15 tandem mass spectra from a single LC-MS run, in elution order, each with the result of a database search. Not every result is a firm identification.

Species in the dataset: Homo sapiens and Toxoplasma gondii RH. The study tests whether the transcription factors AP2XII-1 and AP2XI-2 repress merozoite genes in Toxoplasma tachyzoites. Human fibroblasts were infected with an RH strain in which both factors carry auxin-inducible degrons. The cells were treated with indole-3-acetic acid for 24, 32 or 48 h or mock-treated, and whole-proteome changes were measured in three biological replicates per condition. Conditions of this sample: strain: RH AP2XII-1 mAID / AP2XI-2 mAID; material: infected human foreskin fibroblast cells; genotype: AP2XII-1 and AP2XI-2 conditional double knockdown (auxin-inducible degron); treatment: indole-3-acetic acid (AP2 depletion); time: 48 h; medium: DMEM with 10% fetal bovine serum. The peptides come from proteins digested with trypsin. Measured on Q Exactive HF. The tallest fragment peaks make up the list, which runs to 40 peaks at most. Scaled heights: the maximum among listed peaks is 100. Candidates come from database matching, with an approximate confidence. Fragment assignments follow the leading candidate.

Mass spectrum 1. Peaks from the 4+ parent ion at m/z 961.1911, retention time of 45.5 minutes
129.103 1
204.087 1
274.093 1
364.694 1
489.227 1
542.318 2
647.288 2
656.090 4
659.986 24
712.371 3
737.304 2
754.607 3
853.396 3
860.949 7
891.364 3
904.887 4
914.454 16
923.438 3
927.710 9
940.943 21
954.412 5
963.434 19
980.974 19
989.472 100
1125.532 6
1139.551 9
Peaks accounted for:
mz,ion
542.318,y5
364.694,y7(2+)
1125.532,y12
940.943,y21(2+)
989.472,y22(2+)
659.986,y22(3+)
980.974,y22-17(2+)
737.304,b14-18(2+)
Potential peptides: {"VESSEAKEDGEENSASSKPPGAASAATEPAGGDADGRPGR": 0.60}

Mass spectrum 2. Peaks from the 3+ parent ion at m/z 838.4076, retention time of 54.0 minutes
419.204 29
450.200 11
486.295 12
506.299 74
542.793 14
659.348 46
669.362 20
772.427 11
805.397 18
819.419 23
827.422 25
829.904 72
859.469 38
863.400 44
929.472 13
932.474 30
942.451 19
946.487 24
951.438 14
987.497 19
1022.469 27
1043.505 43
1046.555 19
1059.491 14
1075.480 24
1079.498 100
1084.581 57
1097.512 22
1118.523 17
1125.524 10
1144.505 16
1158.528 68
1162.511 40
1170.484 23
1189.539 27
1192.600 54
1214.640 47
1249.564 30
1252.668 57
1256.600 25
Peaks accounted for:
mz,ion
659.348,y6
772.427,y7
859.469,y8
1084.581,y10
542.793,y10(2+)
1252.668,y12
1192.600,y22(2+)
1125.524,b21-18(2+)
Potential peptides: {"EKGEQEM(+15.99)QGEVPAPQSLPTQSAR": 0.90}

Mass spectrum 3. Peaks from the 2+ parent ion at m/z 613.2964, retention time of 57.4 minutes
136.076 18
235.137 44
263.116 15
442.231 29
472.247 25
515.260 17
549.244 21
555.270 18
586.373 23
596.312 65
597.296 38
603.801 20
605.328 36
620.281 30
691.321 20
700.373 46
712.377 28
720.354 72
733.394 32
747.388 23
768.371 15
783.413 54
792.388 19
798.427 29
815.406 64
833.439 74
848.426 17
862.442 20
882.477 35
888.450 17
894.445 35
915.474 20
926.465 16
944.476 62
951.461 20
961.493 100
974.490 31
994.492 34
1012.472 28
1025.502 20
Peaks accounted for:
mz,ion
586.373,y5
733.394,y6
862.442,y7
1025.502,y8
136.076,imm Y
Potential peptides: {"EAYEM(+15.99)AVQLR": 0.55}

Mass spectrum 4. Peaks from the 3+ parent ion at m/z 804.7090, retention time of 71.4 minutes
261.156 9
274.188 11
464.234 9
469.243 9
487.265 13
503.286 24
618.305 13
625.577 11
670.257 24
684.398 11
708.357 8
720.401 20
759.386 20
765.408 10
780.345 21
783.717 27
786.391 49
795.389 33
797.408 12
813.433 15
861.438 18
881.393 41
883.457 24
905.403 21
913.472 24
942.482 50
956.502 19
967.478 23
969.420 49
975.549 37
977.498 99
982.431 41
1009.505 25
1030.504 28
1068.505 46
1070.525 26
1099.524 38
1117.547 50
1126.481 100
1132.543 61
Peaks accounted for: no ion series assigned
Potential peptides: no reliable match

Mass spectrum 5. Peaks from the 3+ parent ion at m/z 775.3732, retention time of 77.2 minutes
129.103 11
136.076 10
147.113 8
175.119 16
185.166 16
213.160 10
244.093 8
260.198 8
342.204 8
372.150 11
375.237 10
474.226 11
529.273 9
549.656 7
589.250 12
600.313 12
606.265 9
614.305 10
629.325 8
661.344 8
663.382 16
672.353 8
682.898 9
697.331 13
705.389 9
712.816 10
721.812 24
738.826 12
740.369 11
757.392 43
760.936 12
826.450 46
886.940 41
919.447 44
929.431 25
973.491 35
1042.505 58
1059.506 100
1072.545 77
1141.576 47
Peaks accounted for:
mz,ion
147.113,y1
614.305,b10(2+)
129.103,y1-18
Potential peptides: {"KELQENQDEIENMMNAIFK": 0.35, "VLMQNQKGKGEAGNSDSMC(+57.02)LR at M+1": 0.15}
More than one sequence is compatible with the scan.

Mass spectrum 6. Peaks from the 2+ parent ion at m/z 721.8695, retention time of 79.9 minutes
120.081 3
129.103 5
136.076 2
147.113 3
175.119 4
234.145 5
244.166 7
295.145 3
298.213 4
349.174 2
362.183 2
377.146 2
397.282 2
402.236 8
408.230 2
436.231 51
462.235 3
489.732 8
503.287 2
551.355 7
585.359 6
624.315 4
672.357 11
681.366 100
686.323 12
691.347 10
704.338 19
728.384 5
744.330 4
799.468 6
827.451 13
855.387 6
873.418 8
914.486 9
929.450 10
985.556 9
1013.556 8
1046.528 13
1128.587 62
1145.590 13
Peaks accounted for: no ion series assigned
Potential peptides: no confident match

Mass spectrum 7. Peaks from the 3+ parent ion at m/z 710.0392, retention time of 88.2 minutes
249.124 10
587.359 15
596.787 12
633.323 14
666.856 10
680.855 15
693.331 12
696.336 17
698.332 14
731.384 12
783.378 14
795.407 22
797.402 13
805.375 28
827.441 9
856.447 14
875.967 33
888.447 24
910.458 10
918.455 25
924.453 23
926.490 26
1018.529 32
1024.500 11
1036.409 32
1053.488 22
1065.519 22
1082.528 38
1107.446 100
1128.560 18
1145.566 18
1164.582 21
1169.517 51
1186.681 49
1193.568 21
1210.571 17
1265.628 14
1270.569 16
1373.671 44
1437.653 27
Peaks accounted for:
mz,ion
587.359,y5
827.441,y14(2+)
875.967,y15(2+)
926.490,y16(2+)
249.124,a2
Potential peptides: {"FETPTQRPFQATHPVFPK": 0.60}

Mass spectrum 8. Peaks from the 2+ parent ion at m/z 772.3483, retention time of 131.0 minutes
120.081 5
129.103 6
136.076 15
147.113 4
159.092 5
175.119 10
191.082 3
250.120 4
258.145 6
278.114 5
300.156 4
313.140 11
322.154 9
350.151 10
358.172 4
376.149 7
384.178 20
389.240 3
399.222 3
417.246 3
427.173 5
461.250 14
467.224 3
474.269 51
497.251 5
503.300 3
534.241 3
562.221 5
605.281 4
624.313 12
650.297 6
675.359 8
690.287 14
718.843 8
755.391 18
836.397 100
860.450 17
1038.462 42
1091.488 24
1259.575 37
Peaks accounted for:
mz,ion
147.113,y1
461.250,y3
624.313,y4
836.397,y6
1038.462,y8
258.145,y2-17
690.287,b6-18
129.103,a2
322.154,internal YW-28
350.151,internal YW
376.149,internal PDY
136.076,imm Y
159.092,imm W
Potential peptides: {"GVYWSDPDYWQK": 0.90}

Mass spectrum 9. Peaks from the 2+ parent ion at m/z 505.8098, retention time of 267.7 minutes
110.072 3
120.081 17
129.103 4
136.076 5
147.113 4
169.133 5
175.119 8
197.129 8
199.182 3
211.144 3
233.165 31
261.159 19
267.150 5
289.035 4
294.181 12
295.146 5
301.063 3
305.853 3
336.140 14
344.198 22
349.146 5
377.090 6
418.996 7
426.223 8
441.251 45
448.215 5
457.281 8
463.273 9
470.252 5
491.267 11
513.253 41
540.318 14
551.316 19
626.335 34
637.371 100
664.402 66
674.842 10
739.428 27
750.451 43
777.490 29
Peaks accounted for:
mz,ion
147.113,y1
294.181,y2
441.251,y3
540.318,y4
637.371,y5
750.451,y6
261.159,b2
129.103,y1-18
233.165,a2
169.133,internal PV-28
197.129,internal PV
211.144,internal LP
267.150,internal FF-28
295.146,internal FF
344.198,internal PVF
457.281,internal FLPV
491.267,internal PVFF
120.081,imm F
Potential peptides: {"IFLPVFFK": 0.95}

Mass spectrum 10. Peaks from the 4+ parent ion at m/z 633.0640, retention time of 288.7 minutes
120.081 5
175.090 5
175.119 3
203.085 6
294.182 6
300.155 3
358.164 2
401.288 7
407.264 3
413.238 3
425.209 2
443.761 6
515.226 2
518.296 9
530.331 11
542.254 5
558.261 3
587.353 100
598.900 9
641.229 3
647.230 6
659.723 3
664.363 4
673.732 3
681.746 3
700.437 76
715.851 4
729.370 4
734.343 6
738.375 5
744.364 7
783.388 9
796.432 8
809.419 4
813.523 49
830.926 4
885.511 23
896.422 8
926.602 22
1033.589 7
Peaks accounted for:
mz,ion
175.119,y1
401.288,y3
700.437,y6
813.523,y7
407.264,y7(2+)
203.085,b2
175.090,a2
300.155,internal PTT
413.238,internal IPTT
Potential peptides: {"MAYVVDLDDEYADTDIPTTLIR": 0.60}

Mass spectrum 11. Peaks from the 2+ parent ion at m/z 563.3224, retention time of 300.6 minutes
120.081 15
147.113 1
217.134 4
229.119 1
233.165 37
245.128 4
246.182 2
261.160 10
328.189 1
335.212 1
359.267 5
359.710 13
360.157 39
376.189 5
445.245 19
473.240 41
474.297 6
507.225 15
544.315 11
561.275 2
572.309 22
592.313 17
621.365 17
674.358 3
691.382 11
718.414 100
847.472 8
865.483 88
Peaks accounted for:
mz,ion
147.113,y1
246.182,y2
359.267,y3
474.297,y4
621.365,y5
718.414,y6
359.710,y6(2+)
865.483,y7
261.160,b2
847.472,y7-18
233.165,a2
217.134,internal FP-28
229.119,internal DL
245.128,internal FP
328.189,internal DLV
360.157,internal PFD
376.189,internal FDL
473.240,internal PFDL
507.225,internal FPFD
572.309,internal PFDLV
120.081,imm F
Potential peptides: {"FIFPFDLVK": 0.98}

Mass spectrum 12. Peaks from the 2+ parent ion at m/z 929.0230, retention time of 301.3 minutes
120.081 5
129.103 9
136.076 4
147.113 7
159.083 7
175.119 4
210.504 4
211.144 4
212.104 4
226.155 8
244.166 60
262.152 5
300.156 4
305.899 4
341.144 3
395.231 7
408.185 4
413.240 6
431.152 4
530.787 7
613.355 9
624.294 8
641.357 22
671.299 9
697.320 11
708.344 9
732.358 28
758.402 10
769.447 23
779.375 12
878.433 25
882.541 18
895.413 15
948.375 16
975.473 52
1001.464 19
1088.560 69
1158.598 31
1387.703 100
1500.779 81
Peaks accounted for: no ion series assigned
Potential peptides: no peptide assigned

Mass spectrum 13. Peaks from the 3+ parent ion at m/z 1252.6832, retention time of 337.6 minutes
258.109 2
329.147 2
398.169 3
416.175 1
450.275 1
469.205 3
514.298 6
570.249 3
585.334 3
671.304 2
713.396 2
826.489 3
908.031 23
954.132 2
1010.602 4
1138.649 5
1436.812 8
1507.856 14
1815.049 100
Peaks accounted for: no ion series assigned
Potential peptides: unassigned

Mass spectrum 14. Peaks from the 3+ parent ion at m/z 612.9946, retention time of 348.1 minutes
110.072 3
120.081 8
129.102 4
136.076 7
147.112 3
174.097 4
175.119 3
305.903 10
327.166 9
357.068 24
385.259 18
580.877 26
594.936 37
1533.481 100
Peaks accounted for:
mz,ion
175.119,y1
385.259,y3
129.102,b2(2+)
120.081,imm F
136.076,imm Y
Potential peptides: {"KKEIYGDNPYPFPLR": 0.60}

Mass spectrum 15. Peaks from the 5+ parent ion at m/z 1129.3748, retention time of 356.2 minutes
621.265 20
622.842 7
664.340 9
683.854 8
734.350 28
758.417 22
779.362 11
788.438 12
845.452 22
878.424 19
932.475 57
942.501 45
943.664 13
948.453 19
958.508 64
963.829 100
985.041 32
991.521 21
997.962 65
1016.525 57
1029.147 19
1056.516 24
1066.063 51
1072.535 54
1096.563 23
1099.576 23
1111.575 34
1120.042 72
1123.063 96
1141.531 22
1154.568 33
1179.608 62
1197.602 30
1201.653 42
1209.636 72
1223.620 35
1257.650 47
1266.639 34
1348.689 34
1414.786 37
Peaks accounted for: no ion series assigned
Potential peptides: no peptide assigned